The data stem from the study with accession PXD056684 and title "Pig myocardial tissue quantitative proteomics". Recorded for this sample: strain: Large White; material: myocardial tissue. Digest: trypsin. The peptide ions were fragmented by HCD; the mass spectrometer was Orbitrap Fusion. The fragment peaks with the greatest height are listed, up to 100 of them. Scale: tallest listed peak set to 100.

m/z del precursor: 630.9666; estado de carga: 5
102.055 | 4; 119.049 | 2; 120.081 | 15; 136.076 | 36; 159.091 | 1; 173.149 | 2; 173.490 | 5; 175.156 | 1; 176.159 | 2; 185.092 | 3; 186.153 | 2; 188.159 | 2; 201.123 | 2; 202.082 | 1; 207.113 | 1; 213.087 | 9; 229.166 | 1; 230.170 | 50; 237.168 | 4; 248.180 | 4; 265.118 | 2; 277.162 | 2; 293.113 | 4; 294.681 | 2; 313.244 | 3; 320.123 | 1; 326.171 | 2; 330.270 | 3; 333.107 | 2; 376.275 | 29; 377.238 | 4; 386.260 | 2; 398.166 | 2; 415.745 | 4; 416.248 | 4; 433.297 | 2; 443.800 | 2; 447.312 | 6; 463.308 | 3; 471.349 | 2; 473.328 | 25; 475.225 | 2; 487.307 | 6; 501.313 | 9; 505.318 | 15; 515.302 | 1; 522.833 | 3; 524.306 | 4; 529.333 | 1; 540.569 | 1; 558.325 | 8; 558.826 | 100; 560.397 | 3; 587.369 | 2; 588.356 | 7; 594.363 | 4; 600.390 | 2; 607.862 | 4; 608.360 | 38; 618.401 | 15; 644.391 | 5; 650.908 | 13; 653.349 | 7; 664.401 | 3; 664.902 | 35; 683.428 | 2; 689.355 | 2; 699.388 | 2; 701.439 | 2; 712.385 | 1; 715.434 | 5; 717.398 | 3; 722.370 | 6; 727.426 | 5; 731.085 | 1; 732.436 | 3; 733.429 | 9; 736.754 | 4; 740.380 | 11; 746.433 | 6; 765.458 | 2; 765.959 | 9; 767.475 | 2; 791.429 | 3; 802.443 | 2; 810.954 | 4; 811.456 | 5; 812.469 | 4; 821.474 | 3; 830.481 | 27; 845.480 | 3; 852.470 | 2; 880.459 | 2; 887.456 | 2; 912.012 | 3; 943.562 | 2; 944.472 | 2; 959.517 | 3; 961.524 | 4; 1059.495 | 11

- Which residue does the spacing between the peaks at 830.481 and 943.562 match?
  Here the gap is 113.081, a match for leucine or isoleucine (L/I) with its residue mass of 113.084.

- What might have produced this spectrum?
  * [+229.1629]-WLK[+229.1629]DDVLYETEK[+229.1629]LPDLEK[+229.1629] (secure, 99%)

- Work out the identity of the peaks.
  102.055 is E immonium | 136.076 is Y immonium | 159.091 is W immonium | 185.092 is int. PD-CO | 213.087 is int. PD | 230.170 is tag ion | 265.118 is int. YE-CO | 293.113 is int. YE | 326.171 is int. LPD | 376.275 is y1 | 415.745 is y5++ | 416.248 is b1 | 443.800 is b3++ | 471.349 is int. LK[+229.1629] | 487.307 is y2-H2O | 501.313 is b4++ | 505.318 is y2 | 529.333 is b2 | 558.826 is b5++ | 588.356 is int. TEK[+229.1629] | 600.390 is y3-H2O | 608.360 is b6++ | 618.401 is y3 | 664.902 is b7++ | 683.428 is int. K[+229.1629]LPD | 701.439 is int. TEK[+229.1629]L | 715.434 is y8++ | 717.398 is y14+++ | 733.429 is y4 | 736.754 is b12+++ | 746.433 is b8++ | 765.959 is y9++ | 802.443 is b9-NH3++ | 810.954 is b9++ | 811.456 is b9++ isotope | 812.469 is y5-H2O | 821.474 is y10-H2O++ | 830.481 is y5 | 852.470 is b10-H2O++ | 912.012 is y11++ | 943.562 is y6

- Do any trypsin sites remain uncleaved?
  The count is 2, after K3 and K12.

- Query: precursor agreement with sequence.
  The calculated value is m/z 630.9680, and the resulting error is -2.2 ppm.

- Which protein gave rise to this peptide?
  Myomesin 2 (MYOM2, A0A8D1E6J6), residues 1185 to 1202; the same sequence is also encoded elsewhere (other genes: 1).